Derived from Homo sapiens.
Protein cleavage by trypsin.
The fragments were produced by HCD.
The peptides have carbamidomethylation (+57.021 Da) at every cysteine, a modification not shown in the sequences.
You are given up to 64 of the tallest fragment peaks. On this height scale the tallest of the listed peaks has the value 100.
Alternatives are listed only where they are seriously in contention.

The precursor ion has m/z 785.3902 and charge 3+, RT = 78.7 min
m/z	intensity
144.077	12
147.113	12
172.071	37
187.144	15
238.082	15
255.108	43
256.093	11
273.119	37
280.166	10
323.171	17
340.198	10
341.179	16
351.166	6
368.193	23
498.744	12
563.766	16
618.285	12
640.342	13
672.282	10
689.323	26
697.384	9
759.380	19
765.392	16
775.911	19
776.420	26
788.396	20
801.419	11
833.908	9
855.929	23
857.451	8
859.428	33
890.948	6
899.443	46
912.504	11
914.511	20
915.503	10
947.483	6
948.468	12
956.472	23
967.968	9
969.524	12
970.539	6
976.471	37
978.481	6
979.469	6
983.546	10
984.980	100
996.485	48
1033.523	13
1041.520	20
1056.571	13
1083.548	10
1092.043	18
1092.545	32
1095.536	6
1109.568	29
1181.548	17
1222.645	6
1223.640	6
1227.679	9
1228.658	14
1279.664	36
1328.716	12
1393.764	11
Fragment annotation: 144.077 -> a1, 147.113 -> y1, 172.071 -> b1, 255.108 -> b2-H2O, 256.093 -> b2-NH3, 273.119 -> b2, 368.193 -> b3-H2O, 498.744 -> y9^2, 618.285 -> y5, 640.342 -> y12^2, 672.282 -> y6-NH3, 689.323 -> y6, 775.911 -> y15^2, 776.420 -> y15^2+i, 788.396 -> y7, 855.929 -> y16^2, 859.428 -> y8, 890.948 -> y17-NH3^2, 899.443 -> y17^2, 956.472 -> y18^2, 976.471 -> y19-NH3^2, 978.481 -> y9-H2O, 979.469 -> y9-NH3, 984.980 -> y19^2, 996.485 -> y9, 1041.520 -> y20^2, 1083.548 -> y21-NH3^2, 1092.043 -> y21^2, 1092.545 -> y10-NH3, 1095.536 -> b21-H2O^2, 1109.568 -> y10, 1222.645 -> y11, 1223.640 -> y11+i, 1279.664 -> y12
Proposed peptide: (+43.01)-QTIGNSCGTIGLIHAVANNQDK, probability 0.99
Formula: C96H160N32O35S; Monoisotopic mass: 2353.1445 Da; Share of listed intensity explained: 69%; Bond coverage: 16 of 21; From protein: Ubiquitin carboxyl-terminal hydrolase isozyme L1 (UCHL1, P09936); Protein positions: 84-105; Protein's organism: Homo sapiens; Observed mass: 2353.149 Da